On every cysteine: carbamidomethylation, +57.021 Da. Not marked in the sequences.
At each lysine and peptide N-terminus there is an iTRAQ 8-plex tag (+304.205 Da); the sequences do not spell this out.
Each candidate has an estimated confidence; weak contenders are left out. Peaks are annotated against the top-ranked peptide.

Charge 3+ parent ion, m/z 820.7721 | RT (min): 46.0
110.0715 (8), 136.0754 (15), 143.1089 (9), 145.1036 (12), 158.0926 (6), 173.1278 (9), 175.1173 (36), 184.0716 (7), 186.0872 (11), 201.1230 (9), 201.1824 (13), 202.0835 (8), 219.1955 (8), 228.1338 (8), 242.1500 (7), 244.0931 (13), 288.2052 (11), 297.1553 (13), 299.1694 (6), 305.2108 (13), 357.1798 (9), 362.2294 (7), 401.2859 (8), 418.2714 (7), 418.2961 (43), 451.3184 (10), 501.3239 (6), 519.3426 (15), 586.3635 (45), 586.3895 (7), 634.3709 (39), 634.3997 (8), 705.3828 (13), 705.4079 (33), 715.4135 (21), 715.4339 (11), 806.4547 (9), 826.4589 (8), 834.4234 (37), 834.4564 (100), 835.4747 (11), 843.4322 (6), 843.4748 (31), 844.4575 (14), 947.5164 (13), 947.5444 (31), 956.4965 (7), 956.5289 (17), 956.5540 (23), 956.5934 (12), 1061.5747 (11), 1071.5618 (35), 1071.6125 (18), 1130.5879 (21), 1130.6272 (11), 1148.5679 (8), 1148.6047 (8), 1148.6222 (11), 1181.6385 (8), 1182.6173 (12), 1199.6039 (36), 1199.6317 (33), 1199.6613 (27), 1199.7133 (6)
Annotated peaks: y1 +R (175.1173) | y2 +L (288.2052) | y3 +L (401.2859) | y5 +GQ (586.3635) | y6 +E (715.4135) | y7 +Q (843.4748) | y8 +I (956.5540) | y9 +D (1071.5618) | y10 +Q (1199.6317) | b1 +I (418.2961) | b2 +T (519.3426) | b3 +D (634.3709) | b4 +A (705.4079) | b5 +E (834.4564) | b6 +I (947.5444) | b7 +N (1061.5747) | b8 +S (1148.6047) | y1-17 (158.0926) | y10-18 (1181.6385) | y10-17 (1182.6173) | b2-18 (501.3239) | b8-18 (1130.5879) | a5 (806.4547) | internal SI-28 (173.1278) | internal NS-18 (184.0716) | internal GQ (186.0872) | internal SI (201.1230) | internal NS (202.0835) | internal IN (228.1338) | internal IQ (242.1500) | internal QD (244.0931) | internal GQL (299.1694) | whole tag (305.2108)
What it could be:
  ITDAEINSIQDIQEGQLLR (0.99)
Mods: only the fixed ones; Formula: C98[13C]7H178N29[15N]O37; Precursor mass error: -9.3 ppm; Cleavages seen: 17 of 18; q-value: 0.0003; Source protein: S1 motif domain-containing protein (PDCD11, A0ABI7VYH1); Location: 1306-1324; Precursor neutral mass: 2459.294 Da

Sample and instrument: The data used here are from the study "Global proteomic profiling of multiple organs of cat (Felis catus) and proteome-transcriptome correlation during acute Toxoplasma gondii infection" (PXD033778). The sample was prepared from Felis catus. Sample conditions: time: 7 days post-infection. Protein digestion was performed with trypsin. The instrument was TripleTOF 5600.